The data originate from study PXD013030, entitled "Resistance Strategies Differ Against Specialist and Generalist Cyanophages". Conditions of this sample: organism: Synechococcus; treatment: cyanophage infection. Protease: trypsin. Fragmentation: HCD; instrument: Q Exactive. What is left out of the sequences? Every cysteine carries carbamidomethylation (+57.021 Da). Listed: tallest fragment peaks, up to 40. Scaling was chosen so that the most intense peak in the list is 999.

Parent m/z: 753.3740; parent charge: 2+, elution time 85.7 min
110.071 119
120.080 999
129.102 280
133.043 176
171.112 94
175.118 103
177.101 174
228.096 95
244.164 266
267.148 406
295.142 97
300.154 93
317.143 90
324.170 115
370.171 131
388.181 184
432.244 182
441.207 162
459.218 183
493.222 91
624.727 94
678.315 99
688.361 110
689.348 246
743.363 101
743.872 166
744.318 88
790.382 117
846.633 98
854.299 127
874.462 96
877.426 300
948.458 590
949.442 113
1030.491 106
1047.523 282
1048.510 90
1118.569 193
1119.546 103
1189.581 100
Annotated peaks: y_5 (493.222) | y_7 (689.348) | y_8 (790.382) | y_9 (877.426) | y_10 (948.458) | y_11 (1047.523) | y_12 (1118.569) | b_4 (317.143) | b_5 (388.181) | b_6 (459.218) | y_1-H2O (129.102) | y_11-NH3 (1030.491) | b_3-H2O (228.096) | b_5-H2O (370.171) | b_6-H2O (441.207)
Likeliest peptide: SSAAAAVASTPVSSN[Deamidated]GK
Chance of being right: 0.85
PTMs: deamidation on N15
Precursor mass error: -2.3 ppm
Bonds covered: 8 of 16
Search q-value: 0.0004